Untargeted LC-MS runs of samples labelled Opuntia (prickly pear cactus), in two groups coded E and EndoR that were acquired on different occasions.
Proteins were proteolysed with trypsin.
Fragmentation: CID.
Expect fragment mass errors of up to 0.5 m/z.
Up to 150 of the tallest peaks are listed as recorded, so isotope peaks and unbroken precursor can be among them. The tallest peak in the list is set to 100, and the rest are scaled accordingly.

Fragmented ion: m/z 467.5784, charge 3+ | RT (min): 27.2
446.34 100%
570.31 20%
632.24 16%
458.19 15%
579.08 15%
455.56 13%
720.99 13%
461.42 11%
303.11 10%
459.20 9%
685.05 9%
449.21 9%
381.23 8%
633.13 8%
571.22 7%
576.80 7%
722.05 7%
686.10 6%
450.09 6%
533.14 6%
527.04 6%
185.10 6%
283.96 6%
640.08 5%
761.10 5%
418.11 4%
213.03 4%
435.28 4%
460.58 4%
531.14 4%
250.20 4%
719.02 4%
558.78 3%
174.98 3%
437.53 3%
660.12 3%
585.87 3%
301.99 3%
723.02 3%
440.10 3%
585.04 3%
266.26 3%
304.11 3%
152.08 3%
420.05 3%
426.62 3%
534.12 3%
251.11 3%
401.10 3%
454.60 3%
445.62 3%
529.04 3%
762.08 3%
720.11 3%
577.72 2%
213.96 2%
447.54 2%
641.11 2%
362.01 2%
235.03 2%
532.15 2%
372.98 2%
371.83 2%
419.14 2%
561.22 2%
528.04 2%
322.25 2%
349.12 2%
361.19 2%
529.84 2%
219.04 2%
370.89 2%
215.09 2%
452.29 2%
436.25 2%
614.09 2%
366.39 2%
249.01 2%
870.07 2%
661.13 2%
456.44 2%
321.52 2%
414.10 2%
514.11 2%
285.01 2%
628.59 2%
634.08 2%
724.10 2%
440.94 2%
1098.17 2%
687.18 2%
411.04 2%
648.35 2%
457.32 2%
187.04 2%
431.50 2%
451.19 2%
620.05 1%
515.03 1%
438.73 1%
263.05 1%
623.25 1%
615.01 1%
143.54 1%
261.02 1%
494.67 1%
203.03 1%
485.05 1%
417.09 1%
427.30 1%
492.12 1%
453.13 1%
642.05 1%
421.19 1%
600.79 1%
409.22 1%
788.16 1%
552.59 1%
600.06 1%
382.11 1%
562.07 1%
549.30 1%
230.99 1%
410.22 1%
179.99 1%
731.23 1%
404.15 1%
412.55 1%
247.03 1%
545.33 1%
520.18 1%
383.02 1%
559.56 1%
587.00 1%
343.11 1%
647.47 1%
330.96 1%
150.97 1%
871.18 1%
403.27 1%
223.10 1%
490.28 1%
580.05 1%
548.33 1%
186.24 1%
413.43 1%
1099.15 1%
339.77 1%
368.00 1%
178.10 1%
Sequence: HM(ox)EIITEIDKR
Confidence in the match: very strong, 99%
Molecular formula: C59H101N17O20S | Calculated monoisotopic mass: 1399.7130 Da | Precursor error: +0.3 ppm | Matched intensity: 16% | Bonds covered: 9 of 10 | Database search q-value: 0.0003 | Observed mass: 1399.713 Da | Stretches of unproven order: E3-I4
Fragment assignments: y10^2 (632.24); parent-H2O^3 (461.42); y2 (303.11); y6^2 (381.23); b4 (527.04); b5 (640.08); y6 (761.10); y3 (418.11); y4 (531.14); y9^2 (558.78); y1 (174.98); y5 (660.12); y6 isotope (762.08); b5 isotope (641.11); b4 isotope (528.04); y5 isotope (661.13)